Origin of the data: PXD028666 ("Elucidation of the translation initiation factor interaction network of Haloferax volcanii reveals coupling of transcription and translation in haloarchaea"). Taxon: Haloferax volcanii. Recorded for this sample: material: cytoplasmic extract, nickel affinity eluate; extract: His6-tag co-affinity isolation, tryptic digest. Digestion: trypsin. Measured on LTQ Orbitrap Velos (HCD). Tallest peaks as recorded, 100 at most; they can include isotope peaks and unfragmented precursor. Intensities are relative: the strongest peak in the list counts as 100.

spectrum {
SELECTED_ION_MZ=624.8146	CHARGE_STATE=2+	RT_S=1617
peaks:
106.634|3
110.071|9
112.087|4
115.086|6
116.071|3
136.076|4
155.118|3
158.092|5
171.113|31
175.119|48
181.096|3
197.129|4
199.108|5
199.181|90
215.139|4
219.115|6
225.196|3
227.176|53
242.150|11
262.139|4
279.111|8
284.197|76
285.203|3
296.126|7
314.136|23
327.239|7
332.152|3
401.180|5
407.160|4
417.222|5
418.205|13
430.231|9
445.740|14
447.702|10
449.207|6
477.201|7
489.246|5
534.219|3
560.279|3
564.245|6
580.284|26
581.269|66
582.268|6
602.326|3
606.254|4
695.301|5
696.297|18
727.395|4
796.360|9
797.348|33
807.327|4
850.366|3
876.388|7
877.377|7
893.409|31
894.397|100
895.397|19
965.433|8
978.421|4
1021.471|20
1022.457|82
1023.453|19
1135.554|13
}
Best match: ILGAPTDYGAN(deam)R - 98%
Mods: deamidation on N11; Monoisotopic mass: 1247.6146 Da; Protein's organism: Haloferax volcanii; Neutral mass: 1247.615 Da
Peaks accounted for: 112.087: imm(R-NH3), 136.076: imm(Y), 158.092: y1-NH3, 171.113: internal LG, 175.119: y1, 181.096: internal PT-H2O, 199.108: internal PT, 199.181: a2, 227.176: b2, 242.150: internal LGA, 284.197: b3, 285.203: b3 iso1, 296.126: internal PTD-H2O, 314.136: internal PTD, 401.180: y4-NH3, 407.160: internal DYGA, 418.205: y4, 447.702: y8^2, 477.201: internal PTDY, 534.219: internal PTDYG, 564.245: y5-NH3, 581.269: y5, 582.268: y5 iso1, 696.297: y6, 797.348: y7, 876.388: y8-H2O, 877.377: y8-NH3, 894.397: y8, 895.397: y8 iso1, 965.433: y9, 1022.457: y10, 1023.453: y10 iso1